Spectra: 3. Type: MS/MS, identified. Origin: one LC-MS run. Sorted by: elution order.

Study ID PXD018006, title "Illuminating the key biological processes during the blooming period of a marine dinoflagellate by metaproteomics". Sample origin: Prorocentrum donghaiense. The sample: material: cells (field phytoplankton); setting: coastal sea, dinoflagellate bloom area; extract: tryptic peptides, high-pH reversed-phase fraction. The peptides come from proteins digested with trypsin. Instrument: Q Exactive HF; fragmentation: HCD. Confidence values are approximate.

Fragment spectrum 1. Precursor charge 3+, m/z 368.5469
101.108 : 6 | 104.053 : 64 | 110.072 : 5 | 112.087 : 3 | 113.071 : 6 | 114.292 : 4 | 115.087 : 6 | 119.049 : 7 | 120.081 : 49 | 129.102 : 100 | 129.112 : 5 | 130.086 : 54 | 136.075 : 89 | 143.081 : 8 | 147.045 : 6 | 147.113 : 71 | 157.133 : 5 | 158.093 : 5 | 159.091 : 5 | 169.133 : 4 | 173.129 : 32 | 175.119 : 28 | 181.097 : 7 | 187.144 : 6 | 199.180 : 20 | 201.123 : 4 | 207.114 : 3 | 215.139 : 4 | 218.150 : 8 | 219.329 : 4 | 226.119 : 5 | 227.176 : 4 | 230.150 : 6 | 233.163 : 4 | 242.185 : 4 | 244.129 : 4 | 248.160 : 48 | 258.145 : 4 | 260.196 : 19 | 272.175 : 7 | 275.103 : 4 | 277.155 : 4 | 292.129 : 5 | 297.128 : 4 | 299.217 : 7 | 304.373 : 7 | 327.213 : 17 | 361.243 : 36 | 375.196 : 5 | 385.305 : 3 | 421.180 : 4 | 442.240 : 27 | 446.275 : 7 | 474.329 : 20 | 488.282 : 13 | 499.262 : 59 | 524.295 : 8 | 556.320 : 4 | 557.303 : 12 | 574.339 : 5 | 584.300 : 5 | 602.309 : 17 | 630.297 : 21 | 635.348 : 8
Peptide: RGIDGMLLTK, probability 98%
Mods: none
Formula: C47H86N14O14S
Intensity explained: 58%
Bond coverage: 7 of 9
Source protein: SRP54-type proteins GTP-binding domain-containing protein (PCOR1329_LOCUS34473, A0ABN9T1A4)
Precursor neutral mass: 1102.619 Da
Interpreted peaks:
101.108 : 6 = immonium K | 104.053 : 64 = immonium M | 110.072 : 5 = ? | 112.087 : 3 = immonium R-NH3 | 113.071 : 6 = ? | 114.292 : 4 = ? | 115.087 : 6 = ? | 119.049 : 7 = ? | 120.081 : 49 = ? | 129.102 : 100 = y1-H2O | 129.112 : 5 = a1 | 130.086 : 54 = y1-NH3 | 136.075 : 89 = ? | 143.081 : 8 = ? | 147.045 : 6 = ? | 147.113 : 71 = y1 | 157.133 : 5 = ? | 158.093 : 5 = ? | 159.091 : 5 = ? | 169.133 : 4 = ? | 173.129 : 32 = ? | 175.119 : 28 = ? | 181.097 : 7 = ? | 187.144 : 6 = internal LT-CO | 199.180 : 20 = internal LL-CO | 201.123 : 4 = ? | 207.114 : 3 = ? | 215.139 : 4 = internal LT | 218.150 : 8 = ? | 219.329 : 4 = ? | 226.119 : 5 = ? | 227.176 : 4 = internal LL | 230.150 : 6 = y2-H2O | 233.163 : 4 = ? | 242.185 : 4 = ? | 244.129 : 4 = ? | 248.160 : 48 = y2 | 258.145 : 4 = ? | 260.196 : 19 = ? | 272.175 : 7 = ? | 275.103 : 4 = ? | 277.155 : 4 = ? | 292.129 : 5 = ? | 297.128 : 4 = ? | 299.217 : 7 = a3 | 304.373 : 7 = ? | 327.213 : 17 = b3 | 361.243 : 36 = y3 | 375.196 : 5 = ? | 385.305 : 3 = ? | 421.180 : 4 = ? | 442.240 : 27 = b4 | 446.275 : 7 = ? | 474.329 : 20 = y4 | 488.282 : 13 = ? | 499.262 : 59 = b5 | 524.295 : 8 = ? | 556.320 : 4 = ? | 557.303 : 12 = ? | 574.339 : 5 = ? | 584.300 : 5 = ? | 602.309 : 17 = a6 | 630.297 : 21 = b6 | 635.348 : 8 = ?

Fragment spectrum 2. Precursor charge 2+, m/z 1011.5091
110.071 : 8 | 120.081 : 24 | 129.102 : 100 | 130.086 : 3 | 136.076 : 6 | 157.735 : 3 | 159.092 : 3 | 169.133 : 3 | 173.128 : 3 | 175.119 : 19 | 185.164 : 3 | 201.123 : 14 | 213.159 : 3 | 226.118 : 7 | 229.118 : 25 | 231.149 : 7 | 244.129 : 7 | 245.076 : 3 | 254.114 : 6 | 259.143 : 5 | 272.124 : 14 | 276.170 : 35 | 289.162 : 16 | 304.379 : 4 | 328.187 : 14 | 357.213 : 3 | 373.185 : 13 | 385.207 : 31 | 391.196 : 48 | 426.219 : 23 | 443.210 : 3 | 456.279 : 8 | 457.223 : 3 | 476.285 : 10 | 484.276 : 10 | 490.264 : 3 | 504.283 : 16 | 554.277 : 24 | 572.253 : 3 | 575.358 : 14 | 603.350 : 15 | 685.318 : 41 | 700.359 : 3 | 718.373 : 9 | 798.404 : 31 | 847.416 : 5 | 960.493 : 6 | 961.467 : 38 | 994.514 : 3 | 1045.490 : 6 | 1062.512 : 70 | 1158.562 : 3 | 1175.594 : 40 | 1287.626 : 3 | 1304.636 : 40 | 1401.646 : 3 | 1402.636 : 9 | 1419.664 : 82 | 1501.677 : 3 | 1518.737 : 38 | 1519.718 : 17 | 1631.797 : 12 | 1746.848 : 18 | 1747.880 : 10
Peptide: FKDLVDELTYIMQHNR, probability 99%
Mods: none
Formula: C90H140N24O27S
Intensity explained: 78%
Bond coverage: 14 of 15
Precursor neutral mass: 2021.004 Da
Interpreted peaks:
110.071 : 8 = immonium H | 120.081 : 24 = immonium F | 129.102 : 100 = ? | 130.086 : 3 = ? | 136.076 : 6 = immonium Y | 157.735 : 3 = ? | 159.092 : 3 = ? | 169.133 : 3 = ? | 173.128 : 3 = ? | 175.119 : 19 = y1 | 185.164 : 3 = internal LV-CO | 201.123 : 14 = internal DL-CO | 213.159 : 3 = internal LV | 226.118 : 7 = ? | 229.118 : 25 = internal DL | 231.149 : 7 = ? | 244.129 : 7 = internal KD | 245.076 : 3 = internal DE | 254.114 : 6 = ? | 259.143 : 5 = b2-NH3 | 272.124 : 14 = ? | 276.170 : 35 = b2 | 289.162 : 16 = y2 | 304.379 : 4 = ? | 328.187 : 14 = internal DLV | 357.213 : 3 = internal KDL | 373.185 : 13 = b3-H2O | 385.207 : 31 = ? | 391.196 : 48 = b3 | 426.219 : 23 = y3 | 443.210 : 3 = internal DLVD | 456.279 : 8 = internal KDLV | 457.223 : 3 = ? | 476.285 : 10 = a4 | 484.276 : 10 = ? | 490.264 : 3 = ? | 504.283 : 16 = b4 | 554.277 : 24 = y4 | 572.253 : 3 = ? | 575.358 : 14 = a5 | 603.350 : 15 = b5 | 685.318 : 41 = y5 | 700.359 : 3 = b6-H2O | 718.373 : 9 = b6 | 798.404 : 31 = y6 | 847.416 : 5 = b7 | 960.493 : 6 = b8 | 961.467 : 38 = y7 | 994.514 : 3 = ? | 1045.490 : 6 = y8-NH3 | 1062.512 : 70 = y8 | 1158.562 : 3 = y9-NH3 | 1175.594 : 40 = y9 | 1287.626 : 3 = y10-NH3 | 1304.636 : 40 = y10 | 1401.646 : 3 = y11-H2O | 1402.636 : 9 = y11-NH3 | 1419.664 : 82 = y11 | 1501.677 : 3 = ? | 1518.737 : 38 = y12 | 1519.718 : 17 = ? | 1631.797 : 12 = y13 | 1746.848 : 18 = y14 | 1747.880 : 10 = ?

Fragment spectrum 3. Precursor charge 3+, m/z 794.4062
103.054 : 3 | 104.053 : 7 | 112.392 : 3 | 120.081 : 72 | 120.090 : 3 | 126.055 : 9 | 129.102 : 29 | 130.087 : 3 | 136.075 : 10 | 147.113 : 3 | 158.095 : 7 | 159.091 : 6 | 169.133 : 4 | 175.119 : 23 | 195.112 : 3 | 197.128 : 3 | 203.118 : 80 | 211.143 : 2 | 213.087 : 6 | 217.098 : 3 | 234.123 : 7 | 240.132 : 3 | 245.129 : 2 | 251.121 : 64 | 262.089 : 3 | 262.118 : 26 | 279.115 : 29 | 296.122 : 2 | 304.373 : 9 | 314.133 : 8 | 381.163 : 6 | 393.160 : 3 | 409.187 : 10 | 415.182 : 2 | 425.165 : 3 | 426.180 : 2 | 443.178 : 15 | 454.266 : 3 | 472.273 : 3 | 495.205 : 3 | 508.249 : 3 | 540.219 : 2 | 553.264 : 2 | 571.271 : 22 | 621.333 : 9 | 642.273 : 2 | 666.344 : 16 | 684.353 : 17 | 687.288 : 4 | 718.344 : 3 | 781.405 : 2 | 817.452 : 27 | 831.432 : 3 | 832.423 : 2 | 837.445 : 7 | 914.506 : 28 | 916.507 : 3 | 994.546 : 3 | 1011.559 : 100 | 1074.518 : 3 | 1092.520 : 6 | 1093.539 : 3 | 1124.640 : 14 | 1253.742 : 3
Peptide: FMFNFPDTEKLPPPVLAFDR, probability 99%
Mods: none
Formula: C114H165N25O29S
Intensity explained: 67%
Bond coverage: 11 of 19
Source protein: ABC transporter domain-containing protein (PCOR1329_LOCUS49428, A0ABN9UKU3)
Precursor neutral mass: 2380.197 Da
Interpreted peaks:
103.054 : 3 = ? | 104.053 : 7 = immonium M | 112.392 : 3 = ? | 120.081 : 72 = immonium F | 120.090 : 3 = ? | 126.055 : 9 = ? | 129.102 : 29 = ? | 130.087 : 3 = ? | 136.075 : 10 = ? | 147.113 : 3 = ? | 158.095 : 7 = ? | 159.091 : 6 = ? | 169.133 : 4 = internal PV-CO | 175.119 : 23 = y1 | 195.112 : 3 = internal PP | 197.128 : 3 = internal PV | 203.118 : 80 = ? | 211.143 : 2 = internal LP | 213.087 : 6 = internal PD | 217.098 : 3 = ? | 234.123 : 7 = internal FN-CO | 240.132 : 3 = ? | 245.129 : 2 = internal FP | 251.121 : 64 = a2 | 262.089 : 3 = ? | 262.118 : 26 = internal FN | 279.115 : 29 = b2 | 296.122 : 2 = internal PDT-H2O | 304.373 : 9 = ? | 314.133 : 8 = internal PDT | 381.163 : 6 = ? | 393.160 : 3 = internal MFN | 409.187 : 10 = internal FNF | 415.182 : 2 = ? | 425.165 : 3 = ? | 426.180 : 2 = b3 | 443.178 : 15 = internal PDTE | 454.266 : 3 = ? | 472.273 : 3 = internal TEKL | 495.205 : 3 = ? | 508.249 : 3 = y4 | 540.219 : 2 = b4 | 553.264 : 2 = ? | 571.271 : 22 = internal PDTEK | 621.333 : 9 = y5 | 642.273 : 2 = ? | 666.344 : 16 = ? | 684.353 : 17 = internal PDTEKL | 687.288 : 4 = b5 | 718.344 : 3 = ? | 781.405 : 2 = ? | 817.452 : 27 = y7 | 831.432 : 3 = ? | 832.423 : 2 = ? | 837.445 : 7 = ? | 914.506 : 28 = y8 | 916.507 : 3 = ? | 994.546 : 3 = ? | 1011.559 : 100 = y9 | 1074.518 : 3 = ? | 1092.520 : 6 = ? | 1093.539 : 3 = ? | 1124.640 : 14 = y10 | 1253.742 : 3 = ?